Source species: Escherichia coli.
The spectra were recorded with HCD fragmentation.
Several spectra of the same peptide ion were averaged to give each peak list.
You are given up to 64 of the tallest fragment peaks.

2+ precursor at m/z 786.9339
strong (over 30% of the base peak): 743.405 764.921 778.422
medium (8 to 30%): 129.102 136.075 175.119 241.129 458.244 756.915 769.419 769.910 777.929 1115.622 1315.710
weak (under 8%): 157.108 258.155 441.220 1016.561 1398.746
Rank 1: TRAEVTGSGKKPWR (0.90)
Share of listed intensity explained: 57%; From protein: Large ribosomal subunit protein uL4 (rplD, P60723); Residues: 48-61; Species: Escherichia coli; Order taken from the database: T1-R2, A3-V5, T6-K11, P12-W13
Ions assigned:
* 157.108 = y1-H2O
* 175.119 = y1
* 241.129 = b2-NH3
* 258.155 = b2
* 777.929 = prec-H2O++
* 778.422 = prec-NH3++
* 1016.561 = y9
* 1115.622 = b11
* 1315.710 = y12
* 1398.746 = b13